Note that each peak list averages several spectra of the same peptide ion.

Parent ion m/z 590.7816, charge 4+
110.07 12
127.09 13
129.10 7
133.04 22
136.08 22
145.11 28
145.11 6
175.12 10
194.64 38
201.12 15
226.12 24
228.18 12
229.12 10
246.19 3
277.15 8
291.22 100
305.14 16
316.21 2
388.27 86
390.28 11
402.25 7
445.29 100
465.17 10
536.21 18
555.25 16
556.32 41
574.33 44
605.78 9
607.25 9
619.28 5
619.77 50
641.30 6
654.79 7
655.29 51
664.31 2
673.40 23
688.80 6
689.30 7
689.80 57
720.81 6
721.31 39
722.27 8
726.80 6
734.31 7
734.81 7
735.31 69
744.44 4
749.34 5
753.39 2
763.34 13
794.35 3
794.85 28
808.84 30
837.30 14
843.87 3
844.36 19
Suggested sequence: [iTRAQ4plex]-C[Carbamidomethyl]C[Carbamidomethyl]AADDK[iTRAQ4plex]EAC[Carbamidomethyl]FAVEGPK[iTRAQ4plex], 0.99
PTMs: an iTRAQ 4-plex tag on the N-terminus, carbamidomethylation on C1, carbamidomethylation on C2, an iTRAQ 4-plex tag on K7, carbamidomethylation on C10 and an iTRAQ 4-plex tag on K17; Elemental formula: C90[13C]9H158N25[15N]3O32S3; Calculated monoisotopic mass: 2359.0972 Da; Intensity explained: 72%; Order not fixed by the main ion series: none
Interpreted peaks:
133.04	immonium C(cam)
145.11	cleaved tag
194.64	y2++
201.12	internal VE-CO
229.12	internal VE
277.15	a1
291.22	y1
305.14	b1
388.27	y2
402.25	internal K[iTRAQ4plex]E
445.29	y3
465.17	b2
536.21	b3
555.25	b7++
556.32	y4-H2O
574.33	y4
607.25	b4
619.77	b8++
655.29	b9++
673.40	y5
722.27	b5
726.80	b10-NH3++
735.31	b10++
744.44	y6
808.84	b11++
837.30	b6
844.36	b12++

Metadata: Sample from Plasmodium falciparum. Fragmentation type: HCD.